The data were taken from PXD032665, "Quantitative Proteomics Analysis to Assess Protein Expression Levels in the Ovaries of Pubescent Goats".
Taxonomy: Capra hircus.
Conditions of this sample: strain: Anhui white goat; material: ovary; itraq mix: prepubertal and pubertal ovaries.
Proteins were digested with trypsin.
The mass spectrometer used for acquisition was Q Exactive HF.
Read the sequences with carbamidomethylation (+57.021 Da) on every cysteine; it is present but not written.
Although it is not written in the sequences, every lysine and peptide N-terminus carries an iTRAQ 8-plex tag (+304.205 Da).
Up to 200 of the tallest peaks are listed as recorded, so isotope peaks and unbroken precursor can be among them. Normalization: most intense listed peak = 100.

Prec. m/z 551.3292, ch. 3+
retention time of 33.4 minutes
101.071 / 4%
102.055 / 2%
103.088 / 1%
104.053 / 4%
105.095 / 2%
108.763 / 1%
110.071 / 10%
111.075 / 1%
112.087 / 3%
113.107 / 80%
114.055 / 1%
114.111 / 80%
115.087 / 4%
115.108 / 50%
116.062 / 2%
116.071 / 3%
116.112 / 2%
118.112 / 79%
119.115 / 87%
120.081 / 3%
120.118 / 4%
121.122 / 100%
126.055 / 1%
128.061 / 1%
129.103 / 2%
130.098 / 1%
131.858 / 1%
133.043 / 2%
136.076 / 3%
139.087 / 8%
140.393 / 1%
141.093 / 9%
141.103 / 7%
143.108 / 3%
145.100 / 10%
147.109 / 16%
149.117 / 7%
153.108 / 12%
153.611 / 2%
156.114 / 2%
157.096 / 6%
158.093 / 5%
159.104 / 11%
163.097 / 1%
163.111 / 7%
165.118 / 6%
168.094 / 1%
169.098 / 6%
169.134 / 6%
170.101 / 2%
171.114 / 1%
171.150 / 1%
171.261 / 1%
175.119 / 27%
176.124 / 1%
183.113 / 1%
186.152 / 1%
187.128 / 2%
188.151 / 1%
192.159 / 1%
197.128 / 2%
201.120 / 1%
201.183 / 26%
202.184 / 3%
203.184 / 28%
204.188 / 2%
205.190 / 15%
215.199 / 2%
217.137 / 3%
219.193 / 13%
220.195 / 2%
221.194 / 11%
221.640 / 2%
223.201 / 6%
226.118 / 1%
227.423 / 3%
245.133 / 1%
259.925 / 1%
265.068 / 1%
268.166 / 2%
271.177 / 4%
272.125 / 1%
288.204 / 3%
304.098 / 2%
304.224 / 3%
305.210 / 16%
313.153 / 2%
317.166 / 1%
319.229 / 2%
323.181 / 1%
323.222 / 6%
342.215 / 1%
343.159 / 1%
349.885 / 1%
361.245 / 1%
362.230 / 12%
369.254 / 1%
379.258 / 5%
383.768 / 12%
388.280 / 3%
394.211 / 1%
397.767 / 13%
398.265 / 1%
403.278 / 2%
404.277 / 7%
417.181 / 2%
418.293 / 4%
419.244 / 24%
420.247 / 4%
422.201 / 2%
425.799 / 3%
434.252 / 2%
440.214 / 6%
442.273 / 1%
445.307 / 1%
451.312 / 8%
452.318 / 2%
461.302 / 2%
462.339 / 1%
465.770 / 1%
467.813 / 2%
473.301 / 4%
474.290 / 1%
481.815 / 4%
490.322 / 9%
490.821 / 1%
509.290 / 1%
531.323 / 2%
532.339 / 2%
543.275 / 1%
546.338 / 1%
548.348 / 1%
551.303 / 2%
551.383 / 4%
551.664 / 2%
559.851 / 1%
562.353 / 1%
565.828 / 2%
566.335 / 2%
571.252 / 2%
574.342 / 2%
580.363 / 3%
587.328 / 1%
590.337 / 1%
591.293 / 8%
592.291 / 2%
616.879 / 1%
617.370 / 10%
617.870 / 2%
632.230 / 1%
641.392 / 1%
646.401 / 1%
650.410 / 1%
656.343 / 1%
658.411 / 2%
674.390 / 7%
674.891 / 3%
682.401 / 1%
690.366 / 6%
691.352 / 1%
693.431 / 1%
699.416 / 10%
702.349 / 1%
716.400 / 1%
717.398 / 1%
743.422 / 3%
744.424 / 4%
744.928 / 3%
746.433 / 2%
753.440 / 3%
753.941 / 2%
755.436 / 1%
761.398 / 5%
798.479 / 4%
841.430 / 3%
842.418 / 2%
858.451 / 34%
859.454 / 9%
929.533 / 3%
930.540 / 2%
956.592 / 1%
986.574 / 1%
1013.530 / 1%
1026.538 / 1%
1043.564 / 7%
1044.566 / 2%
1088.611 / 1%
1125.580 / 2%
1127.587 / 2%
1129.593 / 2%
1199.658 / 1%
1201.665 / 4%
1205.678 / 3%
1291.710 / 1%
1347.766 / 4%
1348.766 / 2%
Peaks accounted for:
175.12  y1 +R
288.20  y2 +L
419.24  y3 +M
591.29  y5 +GD
690.37  y6 +V
761.40  y7 +A
858.45  y8 +P
397.77  b2++ +GK
481.82  b4++ +PA
617.37  b7++ +VGD
158.09  y1-NH3
271.18  y2-NH3
841.43  y8-NH3
473.30  b4-NH3++
1347.77  b8-NH3
268.17  internal-PAV
272.13  internal-VGD
304.10  internal-GDM
343.16  internal-AVGD
417.18  internal-GDML
440.21  internal-PAVGD
571.25  internal-PAVGDM
104.05  imm(M)
112.09  imm(R-NH3)
305.21  tag ion
113.11  reporter
114.11  reporter
115.11  reporter
116.11  reporter
118.11  reporter
119.12  reporter
120.12  reporter
121.12  reporter
176.12  y1 iso1
398.27  b2++ iso1
420.25  y3 iso1
592.29  y5 iso1
617.87  b7++ iso1
859.45  y8 iso1
1348.77  b8-NH3 iso1
Shortlist:
#1 GKPAVGDMLR, firm
Modified residues: only the fixed ones | Formula: C58[13C]14H126N20[15N]2O19S | Monoisotopic mass: 1650.9701 Da | Error: -2.6 ppm | Bond coverage: 7 of 9 | Order not shown by the fragments: G1-K2, G6-D7